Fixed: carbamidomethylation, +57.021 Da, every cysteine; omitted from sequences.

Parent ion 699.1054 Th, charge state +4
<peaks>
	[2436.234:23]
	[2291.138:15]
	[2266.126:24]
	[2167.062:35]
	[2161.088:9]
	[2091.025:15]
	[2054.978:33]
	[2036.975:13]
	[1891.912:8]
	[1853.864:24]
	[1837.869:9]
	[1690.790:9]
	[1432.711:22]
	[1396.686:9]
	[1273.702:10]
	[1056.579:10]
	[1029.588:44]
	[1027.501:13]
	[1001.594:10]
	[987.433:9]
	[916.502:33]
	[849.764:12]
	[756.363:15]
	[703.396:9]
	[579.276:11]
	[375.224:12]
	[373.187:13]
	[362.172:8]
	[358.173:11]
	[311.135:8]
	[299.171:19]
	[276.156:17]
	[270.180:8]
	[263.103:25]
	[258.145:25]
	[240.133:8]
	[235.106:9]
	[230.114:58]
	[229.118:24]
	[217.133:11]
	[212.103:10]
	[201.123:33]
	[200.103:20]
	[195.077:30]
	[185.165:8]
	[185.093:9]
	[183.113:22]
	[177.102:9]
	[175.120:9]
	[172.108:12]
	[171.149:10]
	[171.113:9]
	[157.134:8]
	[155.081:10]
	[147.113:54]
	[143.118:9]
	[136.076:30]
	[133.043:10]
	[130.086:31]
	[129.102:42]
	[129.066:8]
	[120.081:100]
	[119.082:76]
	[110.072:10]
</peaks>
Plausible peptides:
1) TQQAVVISLYEEPIQPQQAASVVEK with a calcium ion in place of two protons (+37.947 Da) (unlocalised), good, 90%
Neutral mass: 2792.392 Da
What each peak is: 129.102 [y1-H2O] | 130.086 [y1-NH3] | 136.076 [immonium Y] | 147.113 [y1] | 212.103 [b2-H2O] | 230.114 [b2] | 258.145 [y2-H2O] | 270.180 [int. AVV] | 276.156 [y2] | 299.171 [int. QAV] | 358.173 [b3] | 375.224 [y3] | 703.396 [y7] | 1027.501 [y18(2+)] | 1056.579 [y10] | 1690.790 [y15] | 1853.864 [y16] | 2091.025 [b18] | 2167.062 [y19] | 2266.126 [y20] | 2436.234 [y22]

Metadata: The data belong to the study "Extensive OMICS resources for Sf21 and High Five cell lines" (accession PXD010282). The study covers Spodoptera frugiperda and Trichoplusia ni. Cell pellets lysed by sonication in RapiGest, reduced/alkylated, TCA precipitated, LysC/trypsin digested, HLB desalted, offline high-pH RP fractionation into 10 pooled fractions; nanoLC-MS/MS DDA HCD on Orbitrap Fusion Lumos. The sample: strain: Sf21; material: cells; extract: tryptic peptides, high pH reversed-phase prefractionated; method: MaxQuant Andromeda peak list, HCD FTMS. Proteins were subjected to digestion with trypsin. Where isotope peaks gave a fragment's charge, it was converted to its singly charged m/z.